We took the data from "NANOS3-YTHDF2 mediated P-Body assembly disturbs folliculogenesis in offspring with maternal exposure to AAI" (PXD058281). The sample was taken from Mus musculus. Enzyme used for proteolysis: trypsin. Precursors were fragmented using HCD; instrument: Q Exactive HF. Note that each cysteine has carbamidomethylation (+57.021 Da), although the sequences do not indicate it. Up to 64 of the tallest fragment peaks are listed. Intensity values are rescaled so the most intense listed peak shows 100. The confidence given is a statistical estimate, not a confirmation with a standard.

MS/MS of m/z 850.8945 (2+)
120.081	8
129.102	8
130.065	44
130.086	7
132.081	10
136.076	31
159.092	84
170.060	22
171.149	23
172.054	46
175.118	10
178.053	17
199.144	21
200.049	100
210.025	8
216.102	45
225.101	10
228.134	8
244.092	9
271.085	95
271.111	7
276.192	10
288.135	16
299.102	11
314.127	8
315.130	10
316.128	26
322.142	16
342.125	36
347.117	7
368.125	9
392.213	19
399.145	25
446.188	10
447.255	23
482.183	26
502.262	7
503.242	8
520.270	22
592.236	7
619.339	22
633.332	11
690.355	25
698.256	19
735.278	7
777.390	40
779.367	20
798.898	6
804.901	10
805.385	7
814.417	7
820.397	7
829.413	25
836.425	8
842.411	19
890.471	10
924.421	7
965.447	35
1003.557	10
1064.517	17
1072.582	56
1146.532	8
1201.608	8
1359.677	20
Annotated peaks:
mz,ion
129.102,y1-H2O
130.086,y1-NH3
136.076,imm(Y)
159.092,imm(W)
288.135,a2
316.128,b2
322.142,int SAY
392.213,y4
446.188,int VWC
502.262,y5-H2O
503.242,y5-NH3
520.270,y5
619.339,y6
779.367,y7
965.447,y8
1064.517,y9
Rank 1: WESAYVWCVQGTSK
Confidence: probable, 90%
Chemical formula: C77H109N19O23S
Precursor mass error: +4.7 ppm
Cleavages seen: 7 of 13
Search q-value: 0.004
From protein: Zygote arrest protein 1 (Zar1, Q80SU3)
Protein positions: 276-289
Protein's organism: Mus musculus
Precursor neutral mass: 1699.774 Da